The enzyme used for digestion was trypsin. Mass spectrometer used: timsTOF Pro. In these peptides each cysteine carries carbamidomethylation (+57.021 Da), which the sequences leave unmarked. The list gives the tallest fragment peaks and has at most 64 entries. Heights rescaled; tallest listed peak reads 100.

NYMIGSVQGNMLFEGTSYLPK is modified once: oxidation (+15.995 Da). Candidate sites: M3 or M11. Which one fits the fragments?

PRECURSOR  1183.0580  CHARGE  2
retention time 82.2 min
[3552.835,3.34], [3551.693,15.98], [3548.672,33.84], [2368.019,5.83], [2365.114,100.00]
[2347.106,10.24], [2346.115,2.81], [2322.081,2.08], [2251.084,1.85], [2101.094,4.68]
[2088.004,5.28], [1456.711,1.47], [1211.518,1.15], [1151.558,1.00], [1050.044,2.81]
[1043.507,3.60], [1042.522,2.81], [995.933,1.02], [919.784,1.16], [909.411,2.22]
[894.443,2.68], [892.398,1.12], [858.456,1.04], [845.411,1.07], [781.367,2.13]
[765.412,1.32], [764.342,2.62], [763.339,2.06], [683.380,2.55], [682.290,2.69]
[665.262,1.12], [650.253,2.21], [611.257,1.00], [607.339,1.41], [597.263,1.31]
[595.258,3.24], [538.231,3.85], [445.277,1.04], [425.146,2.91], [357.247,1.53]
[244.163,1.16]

The fragment evidence, b3 at 425.146, b4 at 538.231 and b5 at 595.258, agrees with M3 but not with M11. The peptide is NYM[Oxidation]IGSVQGNMLFEGTSYLPK; the site is M3.

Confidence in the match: 99%
Assigned peaks:
m/z 244.163: y2
m/z 357.247: y3
m/z 425.146: b3
m/z 538.231: b4
m/z 595.258: b5
m/z 607.339: y5
m/z 665.262: b6-NH3
m/z 682.290: b6
m/z 763.339: b7-H2O
m/z 764.342: b7-NH3
m/z 765.412: y7
m/z 781.367: b7
m/z 845.411: b8-CH4SO
m/z 892.398: b8-NH3
m/z 894.443: y8
m/z 909.411: b8
m/z 1211.518: b11
m/z 1456.711: y13
m/z 2088.004: y19
m/z 2251.084: y20
m/z 2365.114: precursor